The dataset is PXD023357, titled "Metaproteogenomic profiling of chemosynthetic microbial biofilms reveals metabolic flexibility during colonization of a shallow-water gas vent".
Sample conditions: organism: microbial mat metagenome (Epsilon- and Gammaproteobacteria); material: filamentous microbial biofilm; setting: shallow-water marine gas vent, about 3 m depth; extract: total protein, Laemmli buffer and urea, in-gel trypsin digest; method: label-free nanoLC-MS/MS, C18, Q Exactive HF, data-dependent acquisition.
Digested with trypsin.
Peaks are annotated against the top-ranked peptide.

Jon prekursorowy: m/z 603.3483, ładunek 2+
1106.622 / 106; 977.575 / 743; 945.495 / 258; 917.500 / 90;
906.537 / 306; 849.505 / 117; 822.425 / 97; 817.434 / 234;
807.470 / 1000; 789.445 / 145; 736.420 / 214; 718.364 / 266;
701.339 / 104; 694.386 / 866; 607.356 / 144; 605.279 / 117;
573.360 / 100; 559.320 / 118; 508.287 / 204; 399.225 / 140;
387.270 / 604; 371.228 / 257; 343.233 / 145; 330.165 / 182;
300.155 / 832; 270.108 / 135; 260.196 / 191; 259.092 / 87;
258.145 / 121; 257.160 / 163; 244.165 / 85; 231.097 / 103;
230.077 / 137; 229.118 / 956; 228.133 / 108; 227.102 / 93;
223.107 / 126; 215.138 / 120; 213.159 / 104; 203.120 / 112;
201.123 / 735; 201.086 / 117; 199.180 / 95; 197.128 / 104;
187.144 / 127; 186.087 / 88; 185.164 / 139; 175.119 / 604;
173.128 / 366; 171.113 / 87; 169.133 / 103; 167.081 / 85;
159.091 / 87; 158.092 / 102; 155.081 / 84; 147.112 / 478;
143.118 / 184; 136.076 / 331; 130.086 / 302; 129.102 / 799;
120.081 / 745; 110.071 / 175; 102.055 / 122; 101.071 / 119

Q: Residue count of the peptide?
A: Peptide length = 11 residues.

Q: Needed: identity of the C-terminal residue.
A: Residue: arginine (R).

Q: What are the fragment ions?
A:
- y7, 807.47
- b2, 229.12
- y6, 694.39
- b3, 300.16
- imm. F, 120.08
- y9, 977.58
- a2, 201.12
- y1, 175.12
- y8, 906.54
- a4, 371.23
- y4, 508.29
- internal-AV-CO, 143.12
- y5, 607.36
- b4, 399.23
- internal-VI-CO, 185.16
- imm. E, 102.06
- internal-EA, 201.09
- y10, 1106.62
- internal-VI, 213.16
- y1-NH3, 158.09
- internal-AV, 171.11

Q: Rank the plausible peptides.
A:
- VEAVISVFVSR 99%

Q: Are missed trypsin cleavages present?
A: Missed sites: 0.

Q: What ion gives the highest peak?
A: It is y7 at m/z 807.470: the last 7 residues (ISVFVSR), charge 1+.

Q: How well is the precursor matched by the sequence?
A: Since the calculated m/z is 603.3481, the error works out to +0.4 ppm.

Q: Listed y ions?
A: y1, y4, y5, y6, y7, y8, y9 and y10.